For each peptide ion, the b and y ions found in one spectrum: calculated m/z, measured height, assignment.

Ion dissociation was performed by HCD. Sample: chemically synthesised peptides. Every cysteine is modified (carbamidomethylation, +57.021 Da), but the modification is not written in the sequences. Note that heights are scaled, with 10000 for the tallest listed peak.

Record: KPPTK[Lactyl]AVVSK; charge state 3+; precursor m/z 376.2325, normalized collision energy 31
901.535 (21) = y8
893.545 (24) = b8
804.483 (171) = y7
794.477 (578) = b7
703.435 (598) = y6
695.409 (2737) = b6
624.372 (2128) = b5
503.319 (7153) = y5
499.798 (154) = y9^2+
490.792 (175) = b9^2+
451.271 (1283) = y8^2+
447.276 (38) = b8^2+
432.282 (5913) = y4
424.255 (2062) = b4
402.745 (141) = y7^2+
397.742 (29) = b7^2+
352.221 (314) = y6^2+
348.208 (1010) = b6^2+
333.213 (8062) = y3
323.208 (288) = b3
312.689 (2869) = b5^2+
252.163 (418) = y5^2+
234.145 (10000) = y2
226.155 (2092) = b2
216.644 (723) = y4^2+
212.631 (65) = b4^2+
147.113 (4033) = y1

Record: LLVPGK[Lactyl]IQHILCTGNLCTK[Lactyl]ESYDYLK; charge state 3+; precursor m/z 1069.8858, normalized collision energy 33
1218.589 (1103) = y9
1117.541 (766) = y8
1058.636 (293) = b9
917.425 (1548) = y7
788.383 (1477) = y6
701.350 (1002) = y5
538.287 (1255) = y4
423.260 (1251) = y3
326.244 (374) = b3
260.197 (867) = y2
227.175 (10000) = b2
147.113 (1357) = y1

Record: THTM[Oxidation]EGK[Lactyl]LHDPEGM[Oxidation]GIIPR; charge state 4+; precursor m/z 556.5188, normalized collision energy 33
1238.547 (1221) = b10
986.461 (831) = b8
873.377 (551) = b7
863.364 (1221) = b15^2+
834.853 (346) = b14^2+
761.336 (4580) = b13^2+
732.825 (917) = b12^2+
668.304 (533) = b11^2+
619.777 (2830) = b10^2+
616.240 (341) = b5
562.264 (408) = b9^2+
555.361 (10000) = y5
507.893 (308) = b13^3+
498.340 (1805) = y4
487.197 (482) = b4
385.256 (9282) = y3
351.702 (311) = y6^2+
340.162 (1188) = b3
272.172 (5649) = y2
239.114 (4976) = b2
193.132 (279) = y3^2+
175.119 (4004) = y1
136.589 (313) = y2^2+

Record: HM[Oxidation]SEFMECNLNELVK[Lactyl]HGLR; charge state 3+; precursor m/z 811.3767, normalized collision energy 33
1364.765 (1285) = y11
1250.722 (1903) = y10
1137.637 (10000) = y9
1023.595 (5352) = y8
908.328 (4546) = b7
894.552 (6572) = y7
781.468 (7939) = y6
779.285 (4590) = b6
682.399 (8506) = y5
648.245 (5542) = b5
625.864 (616) = y10^2+
569.322 (1135) = y9^2+
501.176 (1155) = b4
482.283 (7339) = y4
454.667 (1359) = b7^2+
447.780 (967) = y7^2+
391.238 (732) = y6^2+
390.146 (429) = b6^2+
372.134 (376) = b3
345.224 (4741) = y3
341.703 (950) = y5^2+
324.626 (235) = b5^2+
288.203 (1010) = y2
285.102 (2983) = b2
241.645 (1260) = y4^2+
175.119 (4407) = y1

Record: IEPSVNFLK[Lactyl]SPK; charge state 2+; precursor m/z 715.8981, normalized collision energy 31
1317.705 (41) = y11
1188.662 (4883) = y10
1091.609 (3635) = y9
1004.578 (2832) = y8
905.509 (4290) = y7
900.483 (46) = b8
791.466 (1593) = y6
787.398 (101) = b7
644.398 (2273) = y5
594.835 (10000) = y10^2+
531.314 (3003) = y4
526.287 (159) = b5
502.792 (151) = y8^2+
453.258 (152) = y7^2+
427.219 (406) = b4
396.237 (250) = y6^2+
340.187 (457) = b3
331.198 (3611) = y3
244.166 (4016) = y2
243.134 (5259) = b2
147.113 (2181) = y1